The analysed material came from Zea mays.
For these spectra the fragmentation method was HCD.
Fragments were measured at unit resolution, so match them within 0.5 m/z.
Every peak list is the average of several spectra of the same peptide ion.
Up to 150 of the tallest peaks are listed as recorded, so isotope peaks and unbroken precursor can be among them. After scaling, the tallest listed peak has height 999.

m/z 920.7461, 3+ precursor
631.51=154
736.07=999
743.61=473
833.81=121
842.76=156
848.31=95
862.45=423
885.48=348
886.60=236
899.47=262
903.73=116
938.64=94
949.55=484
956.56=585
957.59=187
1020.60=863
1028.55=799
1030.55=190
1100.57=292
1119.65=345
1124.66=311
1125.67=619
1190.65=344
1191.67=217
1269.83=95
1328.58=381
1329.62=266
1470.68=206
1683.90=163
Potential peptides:
- AEQEGRDAEAGGDAAAAAVASHTSSM[Oxidation]QR (prob. 60%)
- other (prob. 40%)
Fragment assignments: 862.45 is y7+ | 949.55 is y8+ | 1020.60 is y9+ | 1119.65 is y10+ | 1190.65 is y11+ | 631.51 is y12++ | 848.31 is y26-H2O+++ | 1191.67 is y11+ M+1